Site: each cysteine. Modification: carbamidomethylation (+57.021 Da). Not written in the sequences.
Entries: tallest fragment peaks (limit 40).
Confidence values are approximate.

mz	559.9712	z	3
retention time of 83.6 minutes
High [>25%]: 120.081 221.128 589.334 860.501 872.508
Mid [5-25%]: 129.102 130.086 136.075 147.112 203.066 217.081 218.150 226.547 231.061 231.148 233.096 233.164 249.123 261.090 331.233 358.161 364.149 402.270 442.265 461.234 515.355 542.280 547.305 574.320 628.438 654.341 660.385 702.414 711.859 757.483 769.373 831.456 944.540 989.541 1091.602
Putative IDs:
1. ERFDVQLAIVSAMAK (0.60)
2. KFVERFPEEQIGAK (0.15)
Measured neutral mass: 1676.892 Da
What each peak is under the best match:
120.081 → F immonium
129.102 → y1-H2O
130.086 → y1-NH3
147.112 → y1
218.150 → y2
Probable second peptide in the scan: TFDELIALAK, 2+, precursor 560.81. Ions: b2 249.123, y3 331.233, b3 364.149, y4 402.270, y5 515.355, y6 628.438, y7 757.483, y8 872.508

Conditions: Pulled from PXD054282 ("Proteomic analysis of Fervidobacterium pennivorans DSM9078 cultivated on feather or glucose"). The biological source of the sample is Fervidobacterium pennivorans DSM 9078. Proteolytic enzyme: trypsin. Analysis was carried out on Orbitrap Exploris 480.